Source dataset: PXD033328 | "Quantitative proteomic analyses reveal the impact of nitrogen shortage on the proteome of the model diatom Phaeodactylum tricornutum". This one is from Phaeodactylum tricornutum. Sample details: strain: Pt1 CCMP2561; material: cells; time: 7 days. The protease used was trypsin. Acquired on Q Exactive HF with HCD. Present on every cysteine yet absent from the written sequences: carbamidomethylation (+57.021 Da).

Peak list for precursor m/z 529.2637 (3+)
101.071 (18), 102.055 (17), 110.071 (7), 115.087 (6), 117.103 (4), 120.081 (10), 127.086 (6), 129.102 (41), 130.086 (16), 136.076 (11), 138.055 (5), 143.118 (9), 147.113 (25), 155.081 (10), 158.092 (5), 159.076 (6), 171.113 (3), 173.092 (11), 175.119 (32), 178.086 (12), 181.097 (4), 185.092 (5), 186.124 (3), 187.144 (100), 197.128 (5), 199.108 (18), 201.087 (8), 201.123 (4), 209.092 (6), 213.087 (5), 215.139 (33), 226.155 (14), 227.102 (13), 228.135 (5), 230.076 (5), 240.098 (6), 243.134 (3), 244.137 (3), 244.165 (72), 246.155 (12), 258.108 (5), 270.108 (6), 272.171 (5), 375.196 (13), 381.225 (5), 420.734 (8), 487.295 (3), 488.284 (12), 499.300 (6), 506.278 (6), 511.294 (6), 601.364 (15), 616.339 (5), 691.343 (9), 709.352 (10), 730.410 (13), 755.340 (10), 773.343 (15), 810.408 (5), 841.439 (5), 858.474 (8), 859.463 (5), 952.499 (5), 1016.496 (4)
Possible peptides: {"TLEPEPGDM(ox)LKDPK": "probable, 90%"}
PTMs: oxidation on M9
Formula: C68H112N16O25S
Precursor mass error: -0.8 ppm
Share of listed intensity explained: 43%
Cleavages seen: 3 of 13
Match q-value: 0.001
Species: Phaeodactylum tricornutum
Assigned peaks:
102.055  imm. E
129.102  y1-H2O
130.086  y1-NH3
147.113  y1
187.144  a2
197.128  b2-H2O
215.139  b2
226.155  y2-H2O
244.165  y2
270.108  internal-PGD